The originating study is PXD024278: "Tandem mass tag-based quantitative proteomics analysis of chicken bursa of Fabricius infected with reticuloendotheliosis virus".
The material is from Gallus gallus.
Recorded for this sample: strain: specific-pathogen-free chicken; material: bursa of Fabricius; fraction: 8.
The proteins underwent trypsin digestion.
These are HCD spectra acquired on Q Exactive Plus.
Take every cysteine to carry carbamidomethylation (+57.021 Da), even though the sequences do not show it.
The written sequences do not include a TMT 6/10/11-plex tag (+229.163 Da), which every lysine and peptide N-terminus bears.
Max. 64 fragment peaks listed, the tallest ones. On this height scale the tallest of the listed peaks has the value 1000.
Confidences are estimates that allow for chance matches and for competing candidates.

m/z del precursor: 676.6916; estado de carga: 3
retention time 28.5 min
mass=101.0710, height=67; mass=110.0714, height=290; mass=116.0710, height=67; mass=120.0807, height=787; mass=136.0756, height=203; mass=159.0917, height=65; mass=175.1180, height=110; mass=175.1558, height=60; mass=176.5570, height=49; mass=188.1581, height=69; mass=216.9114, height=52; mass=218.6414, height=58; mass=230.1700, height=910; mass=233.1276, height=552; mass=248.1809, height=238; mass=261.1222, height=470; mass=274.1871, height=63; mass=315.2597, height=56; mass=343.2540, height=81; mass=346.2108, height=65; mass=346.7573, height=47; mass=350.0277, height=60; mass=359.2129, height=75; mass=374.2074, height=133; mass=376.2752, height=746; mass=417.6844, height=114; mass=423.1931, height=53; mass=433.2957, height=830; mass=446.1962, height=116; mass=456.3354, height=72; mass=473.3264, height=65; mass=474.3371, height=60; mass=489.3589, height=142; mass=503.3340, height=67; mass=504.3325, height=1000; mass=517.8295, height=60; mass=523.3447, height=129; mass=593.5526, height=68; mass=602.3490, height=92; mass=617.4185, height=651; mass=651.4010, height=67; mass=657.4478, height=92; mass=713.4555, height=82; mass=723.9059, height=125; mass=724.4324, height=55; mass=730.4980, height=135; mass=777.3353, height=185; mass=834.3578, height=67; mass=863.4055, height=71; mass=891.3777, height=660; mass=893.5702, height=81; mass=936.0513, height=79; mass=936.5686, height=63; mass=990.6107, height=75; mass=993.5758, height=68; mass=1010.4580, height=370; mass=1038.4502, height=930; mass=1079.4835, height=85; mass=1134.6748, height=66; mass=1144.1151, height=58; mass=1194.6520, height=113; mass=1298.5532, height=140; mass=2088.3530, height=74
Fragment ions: 504.3325 -> y3, 1038.4502 -> b8, 230.1700 -> tag ion, 433.2957 -> y2, 120.0807 -> F immonium, 376.2752 -> y1, 891.3777 -> b7, 617.4185 -> y4, 233.1276 -> PY-CO internal, 261.1222 -> PY internal, 1010.4580 -> a8, 136.0756 -> Y immonium, 777.3353 -> b5, 1298.5532 -> b10, 730.4980 -> y5, 374.2074 -> PYL internal, 893.5702 -> y6, 990.6107 -> y7, 101.0710 -> Q immonium, 834.3578 -> b6
Possible peptides: {"SQGCDGGFPYLIAGK": 0.99}
Mods: only the fixed ones | Formula: C85[13C]8H144N20[15N]2O26S | Intensity explained: 71% | Bond coverage: 10 of 14 | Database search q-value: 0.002 | Species: Gallus gallus | Specificity: one end was not made by the enzyme | Order not shown by the fragments: S1-D5